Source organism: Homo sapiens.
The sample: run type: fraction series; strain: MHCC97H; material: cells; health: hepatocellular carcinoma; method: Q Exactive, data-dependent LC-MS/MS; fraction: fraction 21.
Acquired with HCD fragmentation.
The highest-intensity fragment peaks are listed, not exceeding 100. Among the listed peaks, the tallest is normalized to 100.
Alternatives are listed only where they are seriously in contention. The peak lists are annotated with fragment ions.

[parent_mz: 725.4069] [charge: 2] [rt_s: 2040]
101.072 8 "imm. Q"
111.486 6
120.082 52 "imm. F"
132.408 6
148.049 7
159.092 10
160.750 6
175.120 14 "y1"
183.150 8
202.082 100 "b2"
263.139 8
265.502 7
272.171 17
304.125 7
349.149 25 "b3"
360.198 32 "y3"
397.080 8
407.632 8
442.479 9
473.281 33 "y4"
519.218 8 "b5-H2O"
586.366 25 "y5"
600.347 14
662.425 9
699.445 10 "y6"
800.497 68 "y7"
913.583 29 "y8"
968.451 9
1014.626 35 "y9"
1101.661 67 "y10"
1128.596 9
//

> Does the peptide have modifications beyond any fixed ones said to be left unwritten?
No modification to report.

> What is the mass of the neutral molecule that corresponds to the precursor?
1448.799 Da, where the mass equals 2 times (m/z − 1.00728).

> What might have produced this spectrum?
SNFSTLTLLLGQR
Conf.: confident, 99%